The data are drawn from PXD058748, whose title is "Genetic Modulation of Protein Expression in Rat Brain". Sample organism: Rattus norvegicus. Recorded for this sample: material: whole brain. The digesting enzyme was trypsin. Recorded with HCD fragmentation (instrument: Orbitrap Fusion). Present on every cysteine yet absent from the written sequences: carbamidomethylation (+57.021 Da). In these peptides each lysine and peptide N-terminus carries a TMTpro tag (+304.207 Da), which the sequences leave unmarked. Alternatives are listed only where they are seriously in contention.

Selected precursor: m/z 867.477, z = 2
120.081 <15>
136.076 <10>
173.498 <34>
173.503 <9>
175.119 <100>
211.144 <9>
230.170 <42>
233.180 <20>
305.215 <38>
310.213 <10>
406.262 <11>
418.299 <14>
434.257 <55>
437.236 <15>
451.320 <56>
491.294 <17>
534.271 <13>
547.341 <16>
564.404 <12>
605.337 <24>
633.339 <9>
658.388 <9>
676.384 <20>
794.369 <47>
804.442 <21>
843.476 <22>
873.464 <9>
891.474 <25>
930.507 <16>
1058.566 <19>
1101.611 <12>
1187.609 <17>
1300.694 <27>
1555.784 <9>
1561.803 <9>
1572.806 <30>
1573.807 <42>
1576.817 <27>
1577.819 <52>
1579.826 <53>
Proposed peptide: EIEQSPLVMLDR 99%
Mods: only the fixed ones | Chemical formula: C69[13C]7H129N17[15N]2O24S | Calculated monoisotopic mass: 1732.9354 Da | Bond coverage: 8 of 11 | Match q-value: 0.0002 | Protein match: Diacylglycerol kinase gamma (Dgkg, P49620) | Protein's organism: Rattus norvegicus | Measured neutral mass: 1732.939 Da | Order not shown by the fragments: P6-L7, M9-D11
Ion assignments:
120.081 <15> ?
136.076 <10> ?
173.498 <34> ?
173.503 <9> ?
175.119 <100> y(1)
211.144 <9> ?
230.170 <42> ?
233.180 <20> ?
305.215 <38> intact tag
310.213 <10> PLV internal
406.262 <11> a(1)
418.299 <14> ?
434.257 <55> b(1)
437.236 <15> ?
451.320 <56> ?
491.294 <17> ?
534.271 <13> y(4)
547.341 <16> b(2)
564.404 <12> ?
605.337 <24> ?
633.339 <9> y(5)
658.388 <9> ?
676.384 <20> b(3)
794.369 <47> ?
804.442 <21> b(4)
843.476 <22> y(7)
873.464 <9> b(5)-H2O
891.474 <25> b(5)
930.507 <16> y(8)
1058.566 <19> y(9)
1101.611 <12> b(7)
1187.609 <17> y(10)
1300.694 <27> y(11)
1555.784 <9> ?
1561.803 <9> ?
1572.806 <30> ?
1573.807 <42> ?
1576.817 <27> ?
1577.819 <52> ?
1579.826 <53> ?